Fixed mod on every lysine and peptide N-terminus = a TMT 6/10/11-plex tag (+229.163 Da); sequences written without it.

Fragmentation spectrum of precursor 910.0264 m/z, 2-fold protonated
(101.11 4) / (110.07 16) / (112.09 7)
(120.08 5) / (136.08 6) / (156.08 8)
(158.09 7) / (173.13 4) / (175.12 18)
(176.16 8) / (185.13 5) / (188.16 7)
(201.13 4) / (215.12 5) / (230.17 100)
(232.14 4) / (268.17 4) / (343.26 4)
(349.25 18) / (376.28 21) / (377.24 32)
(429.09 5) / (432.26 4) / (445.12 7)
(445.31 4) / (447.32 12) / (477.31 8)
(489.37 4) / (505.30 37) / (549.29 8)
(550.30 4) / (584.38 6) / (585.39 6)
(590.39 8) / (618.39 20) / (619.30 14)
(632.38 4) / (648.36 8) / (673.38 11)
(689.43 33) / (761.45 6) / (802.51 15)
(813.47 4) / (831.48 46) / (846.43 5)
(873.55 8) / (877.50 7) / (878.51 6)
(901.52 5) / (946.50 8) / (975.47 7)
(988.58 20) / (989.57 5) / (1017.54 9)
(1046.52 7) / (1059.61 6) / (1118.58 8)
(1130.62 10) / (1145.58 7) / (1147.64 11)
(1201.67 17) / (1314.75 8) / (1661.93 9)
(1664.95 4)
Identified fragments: 112.09 immonium R-NH3, 120.08 immonium F, 158.09 y1-NH3, 173.13 int(SL-CO), 175.12 y1, 185.13 int(LA), 201.13 int(SL), 215.12 y2-NH3, 230.17 whole tag, 232.14 y2, 349.25 a1, 377.24 b1, 432.26 y4, 477.31 a2, 505.30 b2, 590.39 a3, 618.39 b3, 632.38 y6, 689.43 b4, 802.51 b5, 813.47 y8-H2O, 831.48 y8, 873.55 b6, 901.52 prec-NH3²⁺, 946.50 y9, 988.58 b7, 1017.54 y10, 1059.61 b8, 1130.62 y11, 1201.67 y12, 1314.75 y13
Proposed peptide: FQLALADAQSLSLGR (99%)
Calculated monoisotopic mass: 1818.0202 Da | Share of listed intensity explained: 66% | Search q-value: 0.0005 | Observed mass: 1818.038 Da | Order not fixed by the main ion series: S10-L11, S12-L13

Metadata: Proteolysis: trypsin. MS2 fragmentation method: HCD.